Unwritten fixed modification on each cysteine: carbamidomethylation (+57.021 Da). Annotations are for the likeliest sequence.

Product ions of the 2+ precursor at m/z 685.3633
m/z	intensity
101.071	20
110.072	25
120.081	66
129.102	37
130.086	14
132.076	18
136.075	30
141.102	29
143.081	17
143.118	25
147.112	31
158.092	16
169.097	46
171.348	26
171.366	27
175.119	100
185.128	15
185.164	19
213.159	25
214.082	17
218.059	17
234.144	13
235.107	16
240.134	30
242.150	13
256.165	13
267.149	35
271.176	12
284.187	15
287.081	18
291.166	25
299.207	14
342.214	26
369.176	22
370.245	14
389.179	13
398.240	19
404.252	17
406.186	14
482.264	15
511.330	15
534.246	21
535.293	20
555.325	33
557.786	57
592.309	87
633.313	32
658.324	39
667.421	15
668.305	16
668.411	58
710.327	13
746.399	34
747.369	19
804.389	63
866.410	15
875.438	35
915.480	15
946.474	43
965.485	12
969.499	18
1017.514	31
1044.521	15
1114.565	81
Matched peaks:
- y1 +R, 175.12
- y3 +AC, 406.19
- y4 +Q, 534.25
- y5 +V, 633.31
- y6 +L, 746.40
- y7 +E, 875.44
- y8 +A, 946.47
- y9 +A, 1017.51
- y10 +P, 1114.57
- y10 2+, 557.79
- b2 +AA, 143.08
- b3 +L, 256.17
- y1-NH3, 158.09
- internal-PAA, 240.13
- internal-PAAE, 369.18
- immonium Q, 101.07
Best hit: AALPAAELVQACR (prob. 0.99)
Elemental formula: C58H100N18O18S; Calculated monoisotopic mass: 1368.7184 Da; Mass error: -4.6 ppm; Explained intensity: 32%; Cleavages seen: 10 of 12; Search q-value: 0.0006; Protein's organism: Homo sapiens; Measured neutral mass: 1368.712 Da; Residues whose order the peaks leave open: A11-C12

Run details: The specimen is from Homo sapiens. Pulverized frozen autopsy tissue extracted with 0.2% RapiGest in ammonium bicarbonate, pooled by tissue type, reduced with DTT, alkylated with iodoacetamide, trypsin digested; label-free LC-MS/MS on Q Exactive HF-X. Sample conditions: material: medulla oblongata; clinical group: normal. Proteins were cut into peptides with trypsin. Fragment ions were generated by HCD.